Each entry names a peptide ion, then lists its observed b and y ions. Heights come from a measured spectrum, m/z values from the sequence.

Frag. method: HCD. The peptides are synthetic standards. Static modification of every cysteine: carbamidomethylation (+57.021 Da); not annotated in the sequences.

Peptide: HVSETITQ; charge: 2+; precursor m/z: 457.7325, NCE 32
147.076 1000 y1
248.124 800 y2
237.135 700 b2
554.257 500 b5
667.341 180 b6
453.209 170 b4
324.167 100 b3
384.698 70 b7++

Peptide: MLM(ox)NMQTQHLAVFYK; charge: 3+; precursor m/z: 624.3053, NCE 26
813.892 1000 y13++
870.434 260 y14++
740.374 240 y12++
245.132 220 b2
457.245 80 y3
617.833 70 y10++
147.113 50 y1
310.176 50 y2
627.350 50 y5
683.353 50 y11++
877.493 50 y7
439.250 40 y7++
553.803 40 y9++
392.167 30 b3
556.313 30 y4
740.434 30 y6
1106.599 30 y9
1234.658 30 y10
506.210 20 b4
637.251 20 b5
781.370 20 b13++
1005.552 20 y8
658.301 10 b11++
707.836 10 b12++

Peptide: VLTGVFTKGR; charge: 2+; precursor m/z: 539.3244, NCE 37
865.489 1000 y8
608.352 620 y5
764.441 470 y7
213.160 320 b2
433.248 250 y8++
461.283 230 y4
707.420 140 y6
175.119 110 y1
304.679 100 y5++
382.724 100 y7++
360.235 90 y3
978.573 90 y9
232.140 70 y2
354.214 60 y6++
489.790 60 y9++
371.229 40 b4
314.207 30 b3

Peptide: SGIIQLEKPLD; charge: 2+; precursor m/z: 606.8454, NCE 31
344.182 1000 y3
842.462 860 y7
714.403 810 y6
258.145 750 b3
472.277 650 y4
601.319 620 y5
499.287 400 b5
371.229 390 b4
421.735 140 y7++
612.372 120 b6
741.414 100 b7
955.546 90 y8
134.045 80 y1
247.129 70 y2
478.277 60 y8++
483.785 50 b9++
966.562 40 b9
540.327 30 b10++
145.061 10 b2

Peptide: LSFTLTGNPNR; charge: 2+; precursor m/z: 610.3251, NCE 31
658.327 1000 y6
771.411 580 y7
557.279 520 y5
872.458 510 y8
1019.527 250 y9
386.215 190 y3
1106.559 160 y10
201.123 110 b2
449.239 70 b4
500.258 60 y4

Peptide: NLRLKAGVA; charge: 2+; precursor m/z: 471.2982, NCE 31
625.414 1000 b5
753.473 620 b7
377.240 410 b7++
696.452 390 b6
426.774 380 b8++
228.134 310 b2
189.123 290 y2
384.235 260 b3
348.729 190 b6++
497.319 180 b4
714.462 120 y7
558.361 70 y6
852.541 70 b8

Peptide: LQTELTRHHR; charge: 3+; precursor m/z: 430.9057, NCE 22
525.284 1000 y8++
589.313 290 y9++
242.150 120 b2
474.760 50 y7++
225.122 40 y3++
175.119 20 y1
410.238 20 y6++

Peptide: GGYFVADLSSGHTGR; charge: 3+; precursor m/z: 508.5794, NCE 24
550.278 1000 y11++
500.744 990 y10++
623.812 690 y12++
278.114 280 b3
465.225 200 y9++
425.182 130 b4
701.333 120 y7
407.712 110 y8++
614.300 70 y6
524.250 60 b5
351.170 50 y7++
527.268 50 y5
705.344 50 y13++
1000.481 40 y10
333.188 30 y3
814.417 30 y8
929.444 30 y9
232.140 20 y2
307.654 20 y6++
470.247 20 y4
115.050 10 b2
595.287 10 b6

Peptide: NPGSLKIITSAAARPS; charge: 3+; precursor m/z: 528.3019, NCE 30
501.278 1000 y5
659.347 780 y7
760.395 670 y8
572.315 580 y6
430.241 420 y4
203.103 320 y2
686.401 250 y14++
873.479 200 y9
710.420 190 b7
212.103 160 b2
106.050 100 y1
657.891 100 y13++
986.563 90 y10
557.833 80 y11++
597.336 80 b6
359.204 70 y3
577.332 60 b12++
614.375 60 y12++
823.504 60 b8
251.143 50 y5++
286.661 50 y6++
330.177 50 y7++
469.241 40 b5
356.156 30 b4
380.701 30 y8++
506.295 30 b10++
269.124 20 b3
299.171 20 b6++

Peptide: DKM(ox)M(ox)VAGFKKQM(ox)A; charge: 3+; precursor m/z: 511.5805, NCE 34
825.429 1000 y7
645.306 824 y11++
244.129 765 b2
538.200 706 b4
493.244 647 y4
621.339 647 y5
413.218 529 y7++
448.737 529 y8++
637.268 471 b5
896.466 471 y8
571.788 412 y10++
237.090 353 y2
269.604 353 b4++
319.138 294 b5++
498.271 294 y9++
384.707 235 y6++
391.165 235 b3
768.407 235 y6
311.173 177 y5++
365.149 177 y3
354.656 118 b6++
584.796 118 b10++
648.826 118 b11++
765.327 118 b7
995.534 118 y9
708.305 59 b6

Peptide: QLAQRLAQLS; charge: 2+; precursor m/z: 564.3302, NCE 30
909.526 1000 b8
781.468 640 b7
219.134 590 y2
455.267 530 b8++
106.050 470 y1
242.150 390 b2
886.510 300 y8
597.347 250 b5
391.238 240 b7++
815.473 240 y7
710.431 230 b6
313.187 180 b3
511.809 110 b9++
355.719 100 b6++
347.193 60 y3
418.230 50 y4
999.595 40 y9
299.177 30 b5++
1022.611 30 b9

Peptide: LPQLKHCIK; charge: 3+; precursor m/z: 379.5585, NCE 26
512.292 1000 y8++
798.465 150 y6
557.286 120 y4
147.113 80 y1
685.381 80 y5
439.239 70 b7++
463.766 70 y7++
339.203 60 b3
420.228 60 y3
279.147 50 y4++
260.197 40 y2
399.736 30 y6++
877.471 30 b7
926.524 30 y7

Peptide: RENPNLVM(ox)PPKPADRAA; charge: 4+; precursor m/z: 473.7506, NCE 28
400.194 1000 b3
535.277 850 y10++
461.759 830 y9++
584.811 460 y11++
641.353 320 y12++
611.290 300 b5
498.270 230 y14+++
600.310 200 y6
922.510 140 y9
390.210 110 y11+++
536.284 100 y15+++
698.374 90 y13++
286.151 80 b2
413.233 80 y8++
825.458 80 y8
724.374 70 b6
300.659 60 y6++
646.843 60 b11++
306.148 50 b5++
362.690 50 b6++
317.193 40 y3
308.175 30 y9+++
823.442 30 b7
161.092 20 y2
249.127 20 b4++
357.187 20 y10+++
497.247 20 b4
728.405 20 y7